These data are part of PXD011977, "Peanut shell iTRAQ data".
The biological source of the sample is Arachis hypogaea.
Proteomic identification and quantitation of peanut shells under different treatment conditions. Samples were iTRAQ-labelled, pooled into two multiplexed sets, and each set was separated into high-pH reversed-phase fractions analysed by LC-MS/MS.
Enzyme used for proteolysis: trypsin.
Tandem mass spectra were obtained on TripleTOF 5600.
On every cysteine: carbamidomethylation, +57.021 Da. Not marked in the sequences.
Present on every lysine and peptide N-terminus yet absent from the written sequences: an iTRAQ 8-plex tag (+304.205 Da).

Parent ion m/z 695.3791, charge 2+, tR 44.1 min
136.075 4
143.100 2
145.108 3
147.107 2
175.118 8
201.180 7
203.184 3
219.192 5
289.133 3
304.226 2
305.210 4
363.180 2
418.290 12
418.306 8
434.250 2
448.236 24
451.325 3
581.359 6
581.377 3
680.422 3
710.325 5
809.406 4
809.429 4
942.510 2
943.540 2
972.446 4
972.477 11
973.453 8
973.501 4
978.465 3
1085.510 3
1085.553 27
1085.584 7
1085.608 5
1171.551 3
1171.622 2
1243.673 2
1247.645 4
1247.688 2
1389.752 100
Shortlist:
- LYVFDAAMR | confident
Modified residues: only the fixed ones; Elemental formula: C57[13C]7H100N15[15N]O16S; Monoisotopic mass: 1388.7429 Da; Share of listed intensity explained: 26%; Neutral mass: 1388.744 Da; Stretches of unproven order: F4-D5, A6-M8
Annotation: 448.236 is y4, 418.290 is b1, 175.118 is y1, 581.359 is b2, 710.325 is y6, 305.210 is whole tag, 972.446 is y8, 809.406 is y7, 136.075 is imm Y, 289.133 is y2-17, 680.422 is b3, 942.510 is b5